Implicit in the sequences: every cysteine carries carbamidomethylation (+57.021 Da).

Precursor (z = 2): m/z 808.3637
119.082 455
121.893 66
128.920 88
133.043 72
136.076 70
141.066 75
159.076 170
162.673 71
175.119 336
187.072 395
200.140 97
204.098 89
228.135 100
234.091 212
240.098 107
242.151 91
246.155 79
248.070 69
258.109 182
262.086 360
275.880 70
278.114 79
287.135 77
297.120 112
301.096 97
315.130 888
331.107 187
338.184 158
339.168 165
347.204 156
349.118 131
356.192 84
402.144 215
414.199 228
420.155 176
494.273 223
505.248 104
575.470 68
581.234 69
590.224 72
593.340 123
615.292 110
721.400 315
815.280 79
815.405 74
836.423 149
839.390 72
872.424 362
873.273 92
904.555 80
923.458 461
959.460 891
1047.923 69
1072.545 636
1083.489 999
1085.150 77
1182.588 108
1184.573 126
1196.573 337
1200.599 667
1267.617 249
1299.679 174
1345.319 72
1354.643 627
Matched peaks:
imm C(cam) 133.043
y1 175.119
a2 234.091
y2 246.155
b2 262.086
b3-H2O 331.107
y3 347.204
b3 349.118
b4-H2O 402.144
b4 420.155
y4 494.273
y5 593.340
y6 721.400
y7 836.423
y8 923.458
y9 1083.489
y10 1196.573
y11 1267.617
y12 1354.643
Proposed peptides:
* TCSALCSDQVFTAR (confidence 99%)
PTMs: only the fixed ones
Precursor mass error: -0.1 ppm
Intensity explained: 40%
Cleavages seen: 12 of 13
Measured neutral mass: 1614.713 Da
Residues whose order the peaks leave open: T1-C2
Likely interfering peptide: GEQVQLSGTVYNYR (2+, m/z 807.40): b2 187.072, b3 315.130, y2 338.184, b4 414.199, y4 615.292, y6 815.405, y7 872.424, y8 959.460, y9 1072.545, y10 1200.599

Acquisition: The protease here was trypsin. The peptides were measured on Q Exactive.